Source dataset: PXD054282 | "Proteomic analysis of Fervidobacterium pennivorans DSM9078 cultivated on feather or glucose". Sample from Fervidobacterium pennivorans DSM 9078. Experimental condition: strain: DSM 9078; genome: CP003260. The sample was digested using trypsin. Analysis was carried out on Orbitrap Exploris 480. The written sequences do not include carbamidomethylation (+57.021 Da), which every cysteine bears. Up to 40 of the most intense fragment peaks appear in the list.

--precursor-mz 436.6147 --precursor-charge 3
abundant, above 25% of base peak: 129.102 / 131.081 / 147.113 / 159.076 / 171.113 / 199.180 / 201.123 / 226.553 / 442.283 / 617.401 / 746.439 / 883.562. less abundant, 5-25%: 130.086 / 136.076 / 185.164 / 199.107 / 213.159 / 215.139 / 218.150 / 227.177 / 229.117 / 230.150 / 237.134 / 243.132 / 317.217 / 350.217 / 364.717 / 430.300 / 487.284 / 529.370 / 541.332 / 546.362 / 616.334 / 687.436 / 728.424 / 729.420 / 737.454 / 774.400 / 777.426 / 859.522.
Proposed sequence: LLPTPVKEVALK (prob. 90%)
Elemental formula: C62H110N14O16; Precursor mass error: -0.1 ppm; Bonds covered: 5 of 11; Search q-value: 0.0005; Taxon: Fervidobacterium pennivorans
Assigned peaks:
129.10,y1-H2O
130.09,y1-NH3
147.11,y1
199.18,a2
227.18,b2
430.30,y4
442.28,y8(2+)
541.33,y10(2+)
687.44,y6
883.56,y8
Looks chimeric with: VHLIENAVLVAK [z=3] - y2 218.15, b2 237.13, y3 317.22, b3 350.22, y5 529.37, b7 777.43